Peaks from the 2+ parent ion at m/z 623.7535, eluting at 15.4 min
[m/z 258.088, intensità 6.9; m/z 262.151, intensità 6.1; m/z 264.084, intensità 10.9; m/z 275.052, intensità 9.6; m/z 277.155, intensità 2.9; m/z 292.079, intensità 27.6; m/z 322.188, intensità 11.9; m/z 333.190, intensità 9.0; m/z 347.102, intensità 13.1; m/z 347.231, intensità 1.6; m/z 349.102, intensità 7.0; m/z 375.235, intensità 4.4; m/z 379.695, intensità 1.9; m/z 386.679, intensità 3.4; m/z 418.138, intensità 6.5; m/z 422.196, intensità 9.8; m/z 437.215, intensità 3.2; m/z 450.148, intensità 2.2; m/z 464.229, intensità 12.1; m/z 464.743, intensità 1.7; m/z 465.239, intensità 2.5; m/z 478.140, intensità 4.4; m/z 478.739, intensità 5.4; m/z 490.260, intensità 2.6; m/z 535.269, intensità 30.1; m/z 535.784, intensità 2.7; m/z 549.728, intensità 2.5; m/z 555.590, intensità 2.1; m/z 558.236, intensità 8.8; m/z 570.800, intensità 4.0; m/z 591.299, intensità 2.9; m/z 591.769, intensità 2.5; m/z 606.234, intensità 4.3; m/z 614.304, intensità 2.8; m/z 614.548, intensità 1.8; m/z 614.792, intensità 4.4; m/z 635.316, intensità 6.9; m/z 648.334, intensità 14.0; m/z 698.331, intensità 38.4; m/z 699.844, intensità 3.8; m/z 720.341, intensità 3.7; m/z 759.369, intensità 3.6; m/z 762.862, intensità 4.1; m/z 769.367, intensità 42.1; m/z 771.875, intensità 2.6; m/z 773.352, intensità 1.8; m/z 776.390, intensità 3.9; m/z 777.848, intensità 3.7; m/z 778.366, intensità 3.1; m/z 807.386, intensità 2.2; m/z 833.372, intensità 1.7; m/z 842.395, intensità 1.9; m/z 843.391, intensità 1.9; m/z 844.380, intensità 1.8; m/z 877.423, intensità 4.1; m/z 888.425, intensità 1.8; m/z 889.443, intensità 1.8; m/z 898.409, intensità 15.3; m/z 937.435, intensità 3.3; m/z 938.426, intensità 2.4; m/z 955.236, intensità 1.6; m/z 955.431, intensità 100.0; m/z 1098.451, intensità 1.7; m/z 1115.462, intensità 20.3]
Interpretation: MC(cam)GEAYAMSAR
Assignment confidence: 99%
Modified residues: carbamidomethylation on C2; Calculated mass: 1245.4940 Da; Explained intensity: 66%; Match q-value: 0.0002; Taxon: Myxococcus xanthus; Residues whose order the peaks leave open: S9-R11
Peak assignments:
a2	264.08
b2	292.08
y3	333.19
internal C(cam)GE	347.10
b3	349.10
internal C(cam)GEA	418.14
a4	450.15
y4	464.23
b4	478.14
y5	535.27
y10²⁺	558.24
y6	698.33
y7	769.37
y8	898.41
y9	955.43
y10	1115.46

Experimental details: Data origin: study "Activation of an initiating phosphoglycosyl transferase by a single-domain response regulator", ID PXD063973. The material is from Myxococcus xanthus DK 1622. Conditions of this sample: strain: DK1622 background; material: cells. Cleaved with trypsin. Setup: Orbitrap Exploris 480, HCD.